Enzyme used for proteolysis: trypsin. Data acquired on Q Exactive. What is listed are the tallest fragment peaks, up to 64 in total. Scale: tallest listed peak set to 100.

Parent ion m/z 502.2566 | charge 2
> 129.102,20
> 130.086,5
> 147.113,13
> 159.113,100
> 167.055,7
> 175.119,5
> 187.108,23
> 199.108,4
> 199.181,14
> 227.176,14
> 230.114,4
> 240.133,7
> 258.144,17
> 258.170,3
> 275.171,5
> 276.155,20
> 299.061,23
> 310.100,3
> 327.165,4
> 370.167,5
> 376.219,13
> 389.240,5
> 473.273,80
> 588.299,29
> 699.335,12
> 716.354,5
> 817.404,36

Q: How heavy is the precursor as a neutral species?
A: Applying (m/z − 1.00728) × 2 yields 1002.499 Da.

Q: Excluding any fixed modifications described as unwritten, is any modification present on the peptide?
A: None.

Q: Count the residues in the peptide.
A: It contains 10 residues.

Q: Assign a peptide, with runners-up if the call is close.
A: SVTQDPTGAK [0.99]

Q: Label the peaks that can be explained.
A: {"129.102": "y1-H2O", "130.086": "y1-NH3", "147.113": "y1", "159.113": "a2", "187.108": "b2", "199.108": "internal PT", "230.114": "internal TQ", "258.144": "y3-NH3", "275.171": "y3", "327.165": "internal PTGA", "376.219": "y4", "473.273": "y5", "588.299": "y6", "699.335": "y7-NH3", "716.354": "y7", "817.404": "y8"}